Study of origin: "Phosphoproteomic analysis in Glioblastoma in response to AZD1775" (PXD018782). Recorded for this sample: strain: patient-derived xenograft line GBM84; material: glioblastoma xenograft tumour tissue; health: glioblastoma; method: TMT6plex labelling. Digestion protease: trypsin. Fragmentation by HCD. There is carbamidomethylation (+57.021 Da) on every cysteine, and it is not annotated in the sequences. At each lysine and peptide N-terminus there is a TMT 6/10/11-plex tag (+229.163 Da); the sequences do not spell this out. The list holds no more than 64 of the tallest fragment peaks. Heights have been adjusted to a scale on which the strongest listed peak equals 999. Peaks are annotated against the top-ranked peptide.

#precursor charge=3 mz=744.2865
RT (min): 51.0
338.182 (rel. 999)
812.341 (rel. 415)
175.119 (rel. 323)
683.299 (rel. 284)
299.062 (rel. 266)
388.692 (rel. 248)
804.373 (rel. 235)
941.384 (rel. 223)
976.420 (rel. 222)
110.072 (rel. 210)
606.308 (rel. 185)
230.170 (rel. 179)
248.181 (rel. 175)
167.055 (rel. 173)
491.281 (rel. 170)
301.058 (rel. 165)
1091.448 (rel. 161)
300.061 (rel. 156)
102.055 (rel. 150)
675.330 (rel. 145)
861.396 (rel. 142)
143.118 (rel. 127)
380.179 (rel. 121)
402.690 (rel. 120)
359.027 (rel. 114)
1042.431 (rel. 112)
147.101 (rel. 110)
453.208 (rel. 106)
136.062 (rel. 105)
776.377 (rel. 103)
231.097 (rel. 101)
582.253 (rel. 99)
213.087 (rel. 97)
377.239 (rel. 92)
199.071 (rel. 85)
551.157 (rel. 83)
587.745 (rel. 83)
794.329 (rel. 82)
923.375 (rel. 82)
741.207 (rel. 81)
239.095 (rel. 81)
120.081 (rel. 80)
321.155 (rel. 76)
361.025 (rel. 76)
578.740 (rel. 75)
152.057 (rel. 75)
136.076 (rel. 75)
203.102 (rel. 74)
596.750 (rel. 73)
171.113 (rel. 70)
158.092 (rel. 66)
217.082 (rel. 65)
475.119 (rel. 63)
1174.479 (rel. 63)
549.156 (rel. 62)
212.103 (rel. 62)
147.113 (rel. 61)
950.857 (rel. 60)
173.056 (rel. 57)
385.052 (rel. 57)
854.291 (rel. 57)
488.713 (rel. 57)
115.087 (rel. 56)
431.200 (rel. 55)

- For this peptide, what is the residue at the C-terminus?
  Arginine (R)

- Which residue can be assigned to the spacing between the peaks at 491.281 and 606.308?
  The residue mass of aspartate (D) is 115.027, which matches the gap of 115.027.

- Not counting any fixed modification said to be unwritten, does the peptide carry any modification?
  Yes. Present: phosphorylation on S4.

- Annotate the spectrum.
  175.119 → y1 +R
338.182 → y2 +Y
453.208 → y3 +D
582.253 → y4 +E
683.299 → y5 +T
812.341 → y6 +E
941.384 → y7 +E
1042.431 → y8 +T
377.239 → b1 +F
491.281 → b2 +N
606.308 → b3 +D
158.092 → y1-NH3
321.155 → y2-NH3
794.329 → y6-H2O
923.375 → y7-H2O
675.330 → b4-H3PO4
804.373 → b5-H3PO4
861.396 → b6-H3PO4
976.420 → b7-H3PO4
1091.448 → b8-H3PO4
173.056 → int(GD)
199.071 → int(DT-H2O)
203.102 → int(TE-CO)
213.087 → int(TE-H2O)
217.082 → int(DT)
231.097 → int(TE)
102.055 → E immonium
120.081 → F immonium
136.076 → Y immonium
230.170 → cleaved tag

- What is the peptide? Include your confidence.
  FNDS(+79.97)EGDDTEETEDYR, probability 0.99

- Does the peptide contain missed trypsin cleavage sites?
  No missed sites.